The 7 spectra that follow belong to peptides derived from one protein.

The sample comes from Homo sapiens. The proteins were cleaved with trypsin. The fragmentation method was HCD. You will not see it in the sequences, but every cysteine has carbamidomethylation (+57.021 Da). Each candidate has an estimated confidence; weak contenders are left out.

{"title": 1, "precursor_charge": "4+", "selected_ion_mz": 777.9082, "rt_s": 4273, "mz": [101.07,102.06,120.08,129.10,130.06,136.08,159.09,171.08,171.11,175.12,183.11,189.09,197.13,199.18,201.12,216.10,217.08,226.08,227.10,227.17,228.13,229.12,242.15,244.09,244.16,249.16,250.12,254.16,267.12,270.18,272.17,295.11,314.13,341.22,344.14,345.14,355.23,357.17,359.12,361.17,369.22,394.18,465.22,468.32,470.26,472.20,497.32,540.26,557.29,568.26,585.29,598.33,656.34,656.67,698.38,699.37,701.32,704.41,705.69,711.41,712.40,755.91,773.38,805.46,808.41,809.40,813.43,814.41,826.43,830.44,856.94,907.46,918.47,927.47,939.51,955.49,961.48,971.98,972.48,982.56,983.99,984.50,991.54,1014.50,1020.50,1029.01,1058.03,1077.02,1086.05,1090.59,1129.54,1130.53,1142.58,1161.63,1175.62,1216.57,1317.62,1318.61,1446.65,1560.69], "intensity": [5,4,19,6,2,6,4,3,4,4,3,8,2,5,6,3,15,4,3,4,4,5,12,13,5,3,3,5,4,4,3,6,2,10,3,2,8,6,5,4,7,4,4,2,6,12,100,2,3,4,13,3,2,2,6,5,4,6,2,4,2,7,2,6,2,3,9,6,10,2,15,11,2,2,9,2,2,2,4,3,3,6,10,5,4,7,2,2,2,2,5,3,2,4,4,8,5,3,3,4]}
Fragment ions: 244.16 y(2) +PK, 497.32 y(4) +PR, 249.16 y(4)++, 982.56 y(8), 712.40 y(12)++, 755.91 y(13)++ +S, 813.43 y(14)++ +N(deam), 856.94 y(15)++ +S, 907.46 y(16)++ +T, 971.98 y(17)++ +E, 1029.01 y(18)++ +N, 229.12 b(2) +LD, 344.14 b(3) +D, 472.20 b(4) +Q, 585.29 b(5) +I, 698.38 b(6) +L, 826.43 b(7) +Q, 939.51 b(8) +L, 129.10 y(1)-H2O, 1020.50 y(18)-NH3++, 568.26 b(5)-NH3, 808.41 b(7)-H2O, 809.40 b(7)-NH3, 201.12 a(2), 557.29 a(5), 171.08 int(TS-H2O), 189.09 int(TS), 199.18 int(IL-CO), 216.10 int(DQ-CO), 227.17 int(IL), 228.13 int(LN), 242.15 int(QI), 244.09 int(DQ), 254.16 int(PR), 341.22 int(LLN), 345.14 int(NET), 355.23 int(QIL), 357.17 int(DQI), 359.12 int(DDQ), 468.32 int(ILQL), 470.26 int(DQIL), 101.07 Q immonium, 102.06 E immonium, 972.48 y(17)++ iso1
Candidate sequences:
1. LDDQILQLLNETSN(deam)SIDNVLEKDPRPK | secure

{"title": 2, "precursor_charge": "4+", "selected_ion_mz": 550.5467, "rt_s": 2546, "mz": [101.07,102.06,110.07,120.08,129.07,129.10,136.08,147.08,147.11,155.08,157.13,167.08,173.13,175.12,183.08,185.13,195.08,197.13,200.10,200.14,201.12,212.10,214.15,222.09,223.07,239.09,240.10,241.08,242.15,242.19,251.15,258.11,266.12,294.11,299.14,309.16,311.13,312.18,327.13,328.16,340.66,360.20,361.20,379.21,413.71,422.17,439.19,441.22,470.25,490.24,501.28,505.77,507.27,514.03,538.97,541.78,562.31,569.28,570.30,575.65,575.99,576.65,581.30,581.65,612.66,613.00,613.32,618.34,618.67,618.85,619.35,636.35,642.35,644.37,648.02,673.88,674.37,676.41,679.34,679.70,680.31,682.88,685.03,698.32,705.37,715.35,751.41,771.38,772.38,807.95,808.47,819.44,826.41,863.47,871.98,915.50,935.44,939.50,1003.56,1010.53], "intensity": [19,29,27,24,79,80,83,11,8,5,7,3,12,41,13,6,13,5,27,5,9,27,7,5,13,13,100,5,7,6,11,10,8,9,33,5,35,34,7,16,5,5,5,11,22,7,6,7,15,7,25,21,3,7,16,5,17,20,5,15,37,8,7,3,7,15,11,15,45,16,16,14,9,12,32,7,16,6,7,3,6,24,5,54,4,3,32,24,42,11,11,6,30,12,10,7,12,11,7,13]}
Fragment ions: 175.12 y(1) +R, 312.18 y(2) +H, 441.22 y(3) +E, 569.28 y(4) +Q, 698.32 y(5) +E, 826.41 y(6) +K, 413.71 y(6)++, 939.50 y(7) +L, 470.25 y(7)++, 1010.53 y(8) +A, 505.77 y(8)++, 562.31 y(9)++ +L, 618.85 y(10)++ +L, 682.88 y(11)++ +Q, 751.41 y(12)++ +H, 807.95 y(13)++ +L, 538.97 y(13)+++, 871.98 y(14)++ +Q, 581.65 y(14)+++, 648.02 y(16)+++ +AQ, 258.11 b(2) +EQ, 680.31 y(5)-H2O, 340.66 y(5)-H2O++, 673.88 y(11)-H2O++, 674.37 y(11)-NH3++, 863.47 y(14)-NH3++, 240.10 b(2)-H2O, 241.08 b(2)-NH3, 311.13 b(3)-H2O, 439.19 b(4)-H2O, 102.06 a(1), 157.13 int(LA-CO), 185.13 int(LA), 200.10 int(QA), 214.15 int(QL-CO), 242.15 int(QL), 242.19 int(LK), 251.15 int(LH), 328.16 int(QAQ), 379.21 int(QLH), 507.27 int(QQLH), 101.07 Q immonium, 110.07 H immonium
Candidate sequences:
1. EQAQQLHQLLALKEQEHR | secure

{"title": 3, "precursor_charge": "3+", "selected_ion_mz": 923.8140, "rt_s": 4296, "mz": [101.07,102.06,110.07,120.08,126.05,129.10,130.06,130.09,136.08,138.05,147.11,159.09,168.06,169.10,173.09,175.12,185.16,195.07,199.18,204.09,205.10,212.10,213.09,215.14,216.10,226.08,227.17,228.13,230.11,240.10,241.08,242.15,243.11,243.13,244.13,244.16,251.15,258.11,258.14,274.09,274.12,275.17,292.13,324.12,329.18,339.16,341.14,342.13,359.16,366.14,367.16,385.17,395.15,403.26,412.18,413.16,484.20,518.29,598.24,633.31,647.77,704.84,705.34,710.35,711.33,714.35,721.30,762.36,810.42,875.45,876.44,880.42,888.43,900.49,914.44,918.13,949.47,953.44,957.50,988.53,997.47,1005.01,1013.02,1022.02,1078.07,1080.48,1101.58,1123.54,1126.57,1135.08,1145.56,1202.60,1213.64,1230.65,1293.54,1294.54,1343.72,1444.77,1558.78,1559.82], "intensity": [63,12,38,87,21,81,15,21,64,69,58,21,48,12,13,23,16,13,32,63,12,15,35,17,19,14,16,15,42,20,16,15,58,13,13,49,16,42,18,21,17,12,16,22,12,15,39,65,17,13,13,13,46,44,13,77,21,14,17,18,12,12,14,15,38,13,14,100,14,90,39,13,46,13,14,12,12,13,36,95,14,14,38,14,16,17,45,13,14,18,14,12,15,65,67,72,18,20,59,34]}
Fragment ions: 147.11 y(1) +K, 275.17 y(2) +Q, 403.26 y(3) +K, 518.29 y(4) +D, 633.31 y(5) +D, 762.36 y(6) +E, 875.45 y(7) +I, 988.53 y(8) +L, 1230.65 y(10) +EI, 1343.72 y(11) +L, 1444.77 y(12) +T, 900.49 y(15)++ +QIN, 957.50 y(16)++ +N, 1078.07 y(18)++ +LQ, 1135.08 y(19)++ +N, 258.11 b(2) +QE, 359.16 b(3) +T, 129.10 y(1)-H2O, 130.09 y(1)-NH3, 258.14 y(2)-NH3, 1213.64 y(10)-NH3, 1013.02 y(17)-NH3++, 1126.57 y(19)-NH3++, 240.10 b(2)-H2O, 241.08 b(2)-NH3, 341.14 b(3)-H2O, 342.13 b(3)-NH3, 412.18 b(4)-H2O, 413.16 b(4)-NH3, 484.20 b(5)-NH3, 598.24 b(6)-NH3, 710.35 b(7)-H2O, 711.33 b(7)-NH3, 953.44 b(9)-NH3, 1080.48 b(10)-H2O, 101.07 a(1), 230.11 a(2), 918.13 prec-NH3+++, 173.09 int(TA), 199.18 int(IL-CO), 215.14 int(TL), 216.10 int(NT), 227.17 int(IL), 228.13 int(NL), 242.15 int(LQ), 243.11 int(QN), 244.13 int(DK), 329.18 int(INT), 102.06 E immonium
Candidate sequences:
1. QETAANLQNQINTLEILIEDDKQK | secure

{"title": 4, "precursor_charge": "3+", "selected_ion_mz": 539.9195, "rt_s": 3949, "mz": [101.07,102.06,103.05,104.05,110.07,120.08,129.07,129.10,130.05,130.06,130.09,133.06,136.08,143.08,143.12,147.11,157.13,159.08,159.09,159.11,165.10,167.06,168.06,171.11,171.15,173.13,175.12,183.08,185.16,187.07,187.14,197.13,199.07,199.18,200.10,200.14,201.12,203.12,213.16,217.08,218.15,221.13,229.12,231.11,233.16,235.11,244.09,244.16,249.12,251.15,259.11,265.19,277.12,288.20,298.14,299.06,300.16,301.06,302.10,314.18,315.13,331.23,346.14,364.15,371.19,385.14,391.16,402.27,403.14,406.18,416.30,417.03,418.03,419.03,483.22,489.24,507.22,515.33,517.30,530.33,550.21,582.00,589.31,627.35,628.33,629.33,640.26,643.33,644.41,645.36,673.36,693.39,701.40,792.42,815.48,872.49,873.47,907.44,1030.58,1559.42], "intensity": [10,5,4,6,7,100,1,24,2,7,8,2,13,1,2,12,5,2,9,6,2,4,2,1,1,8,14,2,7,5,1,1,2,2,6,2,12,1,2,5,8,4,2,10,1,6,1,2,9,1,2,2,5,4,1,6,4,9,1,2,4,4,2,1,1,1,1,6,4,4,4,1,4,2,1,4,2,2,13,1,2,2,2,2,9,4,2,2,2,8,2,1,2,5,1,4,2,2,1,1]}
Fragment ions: 147.11 y(1) +K, 218.15 y(2) +A, 331.23 y(3) +L, 402.27 y(4) +A, 517.30 y(5) +D, 645.36 y(6) +Q, 792.42 y(7) +F, 907.44 y(8) +D, 277.12 b(2) +EF, 640.26 b(5) +FTD, 129.10 y(1)-H2O, 130.09 y(1)-NH3, 200.14 y(2)-H2O, 201.12 y(2)-NH3, 627.35 y(6)-H2O, 628.33 y(6)-NH3, 314.18 y(6)-H2O++, 259.11 b(2)-H2O, 406.18 b(3)-H2O, 507.22 b(4)-H2O, 102.06 a(1), 249.12 a(2), 159.08 int(DA-CO), 187.07 int(DA), 199.07 int(TD-H2O), 217.08 int(TD), 244.09 int(QD), 300.16 int(DAL), 302.10 int(DAD), 315.13 int(QDA), 346.14 int(FTD-H2O), 364.15 int(FTD), 371.19 int(DALA), 391.16 int(DFQ), 403.14 int(TDAD), 101.07 Q immonium, 120.08 F immonium
Candidate sequences:
1. EFFTDADFQDALAK | secure

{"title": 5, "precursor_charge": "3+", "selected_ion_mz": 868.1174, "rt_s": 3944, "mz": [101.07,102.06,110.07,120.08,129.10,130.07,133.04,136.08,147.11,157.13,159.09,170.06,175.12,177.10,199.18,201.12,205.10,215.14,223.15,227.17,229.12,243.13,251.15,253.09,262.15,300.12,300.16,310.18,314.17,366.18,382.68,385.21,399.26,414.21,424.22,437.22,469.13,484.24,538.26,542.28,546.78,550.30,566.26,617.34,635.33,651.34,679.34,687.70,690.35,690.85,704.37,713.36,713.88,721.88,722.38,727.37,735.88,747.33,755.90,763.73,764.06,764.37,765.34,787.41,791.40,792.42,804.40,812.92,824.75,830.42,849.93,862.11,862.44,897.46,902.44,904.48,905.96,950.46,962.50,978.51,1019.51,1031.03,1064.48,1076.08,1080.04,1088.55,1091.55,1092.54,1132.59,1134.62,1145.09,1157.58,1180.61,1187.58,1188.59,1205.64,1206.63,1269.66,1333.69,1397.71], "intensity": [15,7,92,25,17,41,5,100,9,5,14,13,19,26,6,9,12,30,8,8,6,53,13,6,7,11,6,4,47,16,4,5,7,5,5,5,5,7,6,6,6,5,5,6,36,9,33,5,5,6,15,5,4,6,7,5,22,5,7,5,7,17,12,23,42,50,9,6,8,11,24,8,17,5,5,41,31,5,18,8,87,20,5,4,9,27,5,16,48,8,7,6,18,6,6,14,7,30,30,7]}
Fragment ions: 175.12 y(1) +R, 262.15 y(2) +S, 617.34 y(5) +NQI, 704.37 y(6) +S, 791.40 y(7) +S, 904.48 y(8) +L, 1019.51 y(9) +D, 1132.59 y(10) +L, 1269.66 y(11) +H, 635.33 y(11)++, 1397.71 y(12) +Q, 755.90 y(13)++ +L, 812.92 y(14)++ +N, 905.96 y(15)++ +W, 962.50 y(16)++ +I, 1031.03 y(17)++ +H, 1088.55 y(18)++ +D, 1145.09 y(19)++ +I, 763.73 y(19)+++, 1180.61 y(20)++ +A, 787.41 y(20)+++, 830.42 y(21)+++ +E, 243.13 b(2) +IE, 314.17 b(3) +A, 542.28 b(5) +ID, 679.34 b(6) +H, 792.42 b(7) +I, 1092.54 b(9) +WN, 546.78 b(9)++, 1205.64 b(10) +L, 1333.69 b(11) +Q, 735.88 b(12)++ +H, 849.93 b(14)++ +LD, 690.35 y(12)-H2O++, 690.85 y(12)-NH3++, 804.40 y(14)-NH3++, 1080.04 y(18)-NH3++, 538.26 b(9)-NH3++, 1188.59 b(10)-NH3, 727.37 b(12)-NH3++, 215.14 a(2), 651.34 a(6), 862.11 prec-H2O+++, 862.44 prec-NH3+++, 201.12 int(LS), 223.15 int(HI-CO), 229.12 int(ID), 251.15 int(HI), 253.09 int(DH), 300.16 int(AID), 366.18 int(IDH), 414.21 int(IWN), 101.07 Q immonium, 102.06 E immonium, 110.07 H immonium, 159.09 W immonium, 764.06 y(19)+++ iso1
Candidate sequences:
1. IEAIDHIWNLQHLDLSSNQISR | secure

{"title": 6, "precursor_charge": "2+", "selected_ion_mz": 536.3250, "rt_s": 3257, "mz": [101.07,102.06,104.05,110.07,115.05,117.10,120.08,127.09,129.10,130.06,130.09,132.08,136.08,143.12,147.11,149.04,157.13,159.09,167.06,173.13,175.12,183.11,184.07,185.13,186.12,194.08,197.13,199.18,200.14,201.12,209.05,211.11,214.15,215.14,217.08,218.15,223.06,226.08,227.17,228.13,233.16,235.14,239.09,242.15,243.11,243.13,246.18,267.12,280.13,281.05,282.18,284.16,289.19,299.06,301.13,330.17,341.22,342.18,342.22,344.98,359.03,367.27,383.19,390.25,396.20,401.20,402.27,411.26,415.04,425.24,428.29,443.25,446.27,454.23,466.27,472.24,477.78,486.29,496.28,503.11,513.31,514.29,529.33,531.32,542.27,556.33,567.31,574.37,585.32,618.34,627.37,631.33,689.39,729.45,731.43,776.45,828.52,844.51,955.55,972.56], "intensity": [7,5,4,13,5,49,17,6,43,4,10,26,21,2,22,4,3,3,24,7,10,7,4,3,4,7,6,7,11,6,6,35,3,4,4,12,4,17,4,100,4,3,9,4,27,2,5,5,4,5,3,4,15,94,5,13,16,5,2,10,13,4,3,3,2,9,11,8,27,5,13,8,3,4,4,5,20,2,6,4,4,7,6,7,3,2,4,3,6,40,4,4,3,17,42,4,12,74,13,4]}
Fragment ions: 147.11 y(1) +K, 218.15 y(2) +A, 289.19 y(3) +A, 402.27 y(4) +L, 531.32 y(5) +E, 618.34 y(6) +S, 731.43 y(7) +I, 844.51 y(8) +L, 972.56 y(9) +Q, 228.13 b(2) +VQ, 341.22 b(3) +L, 129.10 y(1)-H2O, 130.09 y(1)-NH3, 201.12 y(2)-NH3, 514.29 y(5)-NH3, 955.55 y(9)-NH3, 477.78 y(9)-H2O++, 211.11 b(2)-NH3, 200.14 a(2), 330.17 int(ISE), 401.20 int(SELA), 443.25 int(LISE), 101.07 Q immonium, 102.06 E immonium
Candidate sequences:
1. VQLISELAAK | secure

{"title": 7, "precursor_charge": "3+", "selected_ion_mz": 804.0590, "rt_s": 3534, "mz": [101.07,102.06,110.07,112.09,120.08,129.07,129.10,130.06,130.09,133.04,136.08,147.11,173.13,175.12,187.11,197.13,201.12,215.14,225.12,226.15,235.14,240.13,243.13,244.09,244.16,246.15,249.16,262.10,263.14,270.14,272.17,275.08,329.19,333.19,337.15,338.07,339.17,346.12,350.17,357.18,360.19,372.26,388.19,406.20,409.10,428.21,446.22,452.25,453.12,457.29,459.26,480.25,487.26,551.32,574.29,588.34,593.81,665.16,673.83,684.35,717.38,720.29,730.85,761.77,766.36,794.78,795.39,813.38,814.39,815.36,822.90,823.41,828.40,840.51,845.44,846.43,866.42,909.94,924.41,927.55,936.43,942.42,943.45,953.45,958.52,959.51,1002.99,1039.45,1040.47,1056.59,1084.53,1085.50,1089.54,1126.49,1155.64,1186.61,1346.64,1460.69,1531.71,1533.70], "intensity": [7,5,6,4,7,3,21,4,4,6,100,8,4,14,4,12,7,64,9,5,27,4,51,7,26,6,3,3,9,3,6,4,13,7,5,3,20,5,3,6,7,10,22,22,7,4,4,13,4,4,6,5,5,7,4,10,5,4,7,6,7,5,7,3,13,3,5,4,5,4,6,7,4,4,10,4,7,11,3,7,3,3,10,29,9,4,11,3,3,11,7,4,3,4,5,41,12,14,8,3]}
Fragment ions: 147.11 y(1) +K, 244.16 y(2) +P, 372.26 y(3) +K, 588.34 y(5) +SE, 717.38 y(6) +E, 845.44 y(7) +Q, 958.52 y(8) +L, 1186.61 y(10) +PM, 593.81 y(10)++, 1346.64 y(11) +C, 673.83 y(11)++, 1460.69 y(12) +N, 730.85 y(12)++, 1531.71 y(13) +A, 822.90 y(14)++ +L, 866.42 y(15)++ +S, 909.94 y(16)++ +S, 953.45 y(17)++ +S, 1002.99 y(18)++ +V, 1084.53 y(19)++ +Y, 243.13 b(2) +EL, 406.20 b(3) +Y, 766.36 b(7), 129.10 y(1)-H2O, 130.09 y(1)-NH3, 226.15 y(2)-H2O, 828.40 y(7)-NH3, 814.39 y(14)-NH3++, 225.12 b(2)-H2O, 388.19 b(3)-H2O, 487.26 b(4)-H2O, 574.29 b(5)-H2O, 102.06 a(1), 215.14 a(2), 173.13 int(SL-CO), 187.11 int(VS), 201.12 int(SL), 235.14 int(YV-CO), 244.09 int(SSS-H2O), 262.10 int(SSS), 263.14 int(YV), 275.08 int(NC), 346.12 int(ANC), 350.17 int(YVS), 101.07 Q immonium, 133.04 C(cam) immonium, 136.08 Y immonium, 823.41 y(14)++ iso1
Candidate sequences:
1. ELYVSSSLANCPMLQESEKPK | secure

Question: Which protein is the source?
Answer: Leucine-rich repeat and coiled-coil domain-containing protein 1 (LRRCC1, Q9C099).

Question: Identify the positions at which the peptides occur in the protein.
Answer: IEAIDHIWNLQHLDLSSNQISR (58-79), LDDQILQLLNETSNSIDNVLEKDPRPK (300-326), ELYVSSSLANCPMLQESEKPK (387-407), EQAQQLHQLLALKEQEHR (572-589), EFFTDADFQDALAK (596-609), QETAANLQNQINTLEILIEDDKQK (711-734), VQLISELAAK (746-755).

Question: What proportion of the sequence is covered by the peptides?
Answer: covered=136; length=1032 residues; coverage=13%